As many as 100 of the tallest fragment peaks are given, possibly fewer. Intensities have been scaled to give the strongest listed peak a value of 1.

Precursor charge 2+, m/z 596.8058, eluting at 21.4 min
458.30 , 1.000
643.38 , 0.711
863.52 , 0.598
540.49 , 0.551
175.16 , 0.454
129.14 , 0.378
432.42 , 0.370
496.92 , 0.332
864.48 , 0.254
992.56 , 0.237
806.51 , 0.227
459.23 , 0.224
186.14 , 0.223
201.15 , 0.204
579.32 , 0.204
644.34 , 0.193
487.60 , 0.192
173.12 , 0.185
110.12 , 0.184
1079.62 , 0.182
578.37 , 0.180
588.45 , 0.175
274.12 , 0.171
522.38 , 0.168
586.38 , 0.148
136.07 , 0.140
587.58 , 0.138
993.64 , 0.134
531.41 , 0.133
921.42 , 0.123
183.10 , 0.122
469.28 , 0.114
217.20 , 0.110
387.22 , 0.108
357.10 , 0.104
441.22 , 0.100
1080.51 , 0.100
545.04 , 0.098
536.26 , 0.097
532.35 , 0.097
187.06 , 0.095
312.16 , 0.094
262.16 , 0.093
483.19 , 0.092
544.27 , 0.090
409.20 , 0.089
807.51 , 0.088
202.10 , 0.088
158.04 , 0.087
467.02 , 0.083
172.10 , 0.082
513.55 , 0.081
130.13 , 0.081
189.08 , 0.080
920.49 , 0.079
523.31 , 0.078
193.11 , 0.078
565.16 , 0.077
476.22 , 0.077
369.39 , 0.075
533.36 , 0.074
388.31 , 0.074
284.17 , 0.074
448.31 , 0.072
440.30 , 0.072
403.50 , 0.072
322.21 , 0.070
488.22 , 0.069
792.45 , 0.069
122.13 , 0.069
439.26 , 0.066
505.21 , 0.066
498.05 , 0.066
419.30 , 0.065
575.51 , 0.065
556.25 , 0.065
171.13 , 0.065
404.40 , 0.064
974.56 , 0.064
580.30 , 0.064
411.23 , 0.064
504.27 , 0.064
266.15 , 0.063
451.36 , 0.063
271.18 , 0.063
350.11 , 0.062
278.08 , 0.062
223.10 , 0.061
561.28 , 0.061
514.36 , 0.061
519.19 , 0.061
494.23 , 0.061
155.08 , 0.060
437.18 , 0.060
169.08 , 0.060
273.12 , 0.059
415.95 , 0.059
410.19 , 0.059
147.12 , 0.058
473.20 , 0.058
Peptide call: LSEGYGKPADR (99%)
Modifications: none
Molecular formula: C51H81N15O18
Monoisotopic mass: 1191.5884 Da
Precursor error: +7.2 ppm
Explained intensity: 53%
Cleavages seen: 8 of 10
Observed mass: 1191.597 Da
Identified fragments: 458.30 [y4]; 643.38 [y6]; 863.52 [y8]; 540.49 [y10++]; 175.16 [y1]; 432.42 [y8++]; 496.92 [y9++]; 864.48 [y8 iso1]; 992.56 [y9]; 806.51 [y7]; 459.23 [y4 iso1]; 201.15 [b2]; 579.32 [a6]; 644.34 [y6 iso1]; 173.12 [a2]; 1079.62 [y10]; 586.38 [y5]; 136.07 [immonium Y]; 993.64 [y9 iso1]; 183.10 [b2-H2O]; 387.22 [b4]; 441.22 [y4-NH3]; 1080.51 [y10 iso1]; 312.16 [b3-H2O]; 807.51 [y7 iso1]; 440.30 [y4-H2O]; 322.21 [y6++]; 974.56 [y9-H2O]; 273.12 [y2-NH3]

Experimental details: The origin of the sample is Trypanosoma brucei. Sample conditions: strain: procyclic form 29-13; material: mitochondrial extract; extract: streptavidin pulldown of biotinylated proteins; genotype: RESC8-TurboID, RESC14 RNAi. The digesting enzyme was trypsin. Which instrument and fragmentation? Orbitrap Fusion Lumos and HCD. Expect fragment mass errors of up to 0.5 m/z.